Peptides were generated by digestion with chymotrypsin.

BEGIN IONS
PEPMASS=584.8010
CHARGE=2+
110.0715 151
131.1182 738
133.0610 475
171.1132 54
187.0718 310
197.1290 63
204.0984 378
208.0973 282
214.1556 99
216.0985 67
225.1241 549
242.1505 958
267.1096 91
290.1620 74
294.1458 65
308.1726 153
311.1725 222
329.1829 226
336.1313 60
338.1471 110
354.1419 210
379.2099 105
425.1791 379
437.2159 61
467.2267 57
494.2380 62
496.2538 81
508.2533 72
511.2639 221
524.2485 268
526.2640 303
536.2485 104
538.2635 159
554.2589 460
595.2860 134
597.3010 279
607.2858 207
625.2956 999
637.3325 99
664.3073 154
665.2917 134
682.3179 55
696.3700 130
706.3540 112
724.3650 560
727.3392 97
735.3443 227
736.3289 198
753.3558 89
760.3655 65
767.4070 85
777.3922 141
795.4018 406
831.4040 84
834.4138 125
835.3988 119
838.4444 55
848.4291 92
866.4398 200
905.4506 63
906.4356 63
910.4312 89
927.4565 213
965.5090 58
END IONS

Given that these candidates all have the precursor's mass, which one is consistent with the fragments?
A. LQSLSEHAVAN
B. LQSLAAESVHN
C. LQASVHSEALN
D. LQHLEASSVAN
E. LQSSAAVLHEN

A = LQSLSEHAVAN. How many b and y ions does each candidate match? 10 for A, 5 for B, 3 for C, 8 for D and 4 for E.

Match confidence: 0.99
Annotated peaks:
y1 +N: 133.0610
y2 +A: 204.0984
y5 +HAV: 511.2639
y7 +SE: 727.3392
y9 +SL: 927.4565
b2 +LQ: 242.1505
b3 +S: 329.1829
b7: 795.4018
b8 +A: 866.4398
b9 +V: 965.5090
y2-NH3: 187.0718
y5-NH3: 494.2380
y9-NH3: 910.4312
b2-NH3: 225.1241
b3-H2O: 311.1725
b7-H2O: 777.3922
b8-H2O: 848.4291
a2: 214.1556
a7: 767.4070
a8: 838.4444
int HAV: 308.1726
int SEH-H2O: 336.1313
int EHA: 338.1471
int SEH: 354.1419
int HAVA: 379.2099
int SEHA: 425.1791
int EHAV: 437.2159
int LSEH: 467.2267
immonium H: 110.0715